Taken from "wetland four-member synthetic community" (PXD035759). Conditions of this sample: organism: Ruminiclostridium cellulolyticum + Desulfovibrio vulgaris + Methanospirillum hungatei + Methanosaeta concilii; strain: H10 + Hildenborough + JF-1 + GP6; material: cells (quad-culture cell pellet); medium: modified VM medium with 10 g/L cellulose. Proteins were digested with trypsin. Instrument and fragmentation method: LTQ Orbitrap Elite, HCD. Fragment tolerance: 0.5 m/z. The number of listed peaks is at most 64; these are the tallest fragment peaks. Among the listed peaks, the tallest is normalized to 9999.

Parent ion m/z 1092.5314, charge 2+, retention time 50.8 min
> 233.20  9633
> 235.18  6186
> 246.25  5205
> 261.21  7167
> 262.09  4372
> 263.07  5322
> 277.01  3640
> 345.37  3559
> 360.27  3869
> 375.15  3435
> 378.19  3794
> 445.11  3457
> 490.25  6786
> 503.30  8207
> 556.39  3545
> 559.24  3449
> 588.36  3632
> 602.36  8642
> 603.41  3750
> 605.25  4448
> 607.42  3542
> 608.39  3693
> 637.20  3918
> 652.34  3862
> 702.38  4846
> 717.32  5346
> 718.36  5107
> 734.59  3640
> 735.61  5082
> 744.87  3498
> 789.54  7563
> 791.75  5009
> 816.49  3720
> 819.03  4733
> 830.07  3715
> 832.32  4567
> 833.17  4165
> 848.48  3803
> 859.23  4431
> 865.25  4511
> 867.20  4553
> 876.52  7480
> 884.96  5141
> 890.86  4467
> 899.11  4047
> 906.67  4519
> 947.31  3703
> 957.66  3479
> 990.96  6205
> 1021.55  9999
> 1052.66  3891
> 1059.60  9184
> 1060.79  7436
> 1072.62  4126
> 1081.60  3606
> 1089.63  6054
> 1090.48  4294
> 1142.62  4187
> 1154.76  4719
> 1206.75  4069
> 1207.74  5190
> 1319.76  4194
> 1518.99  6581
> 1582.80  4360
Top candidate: IFNDLDM(+15.99)LM(+15.99)NLDDVGTVVK
Reliability: firm
Alternatives: nothing close
Mods: oxidation on M7 and oxidation on M9
Elemental formula: C94H154N22O33S2
Precursor error: -0.3 ppm
Matched intensity: 29%
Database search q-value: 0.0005
Protein's organism: Ruminiclostridium cellulolyticum
Order not shown by the fragments: I1-F2, L5-M7, N10-L11, G15-T16, V18-K19
Matched peaks: 233.20 a2, 246.25 y2, 261.21 b2, 345.37 y3, 375.15 b3, 490.25 b4, 503.30 y5, 602.36 y6, 717.32 y7, 832.32 y8, 865.25 b7, 1059.60 y10, 1060.79 y10 M+1, 1206.75 y11, 1319.76 y12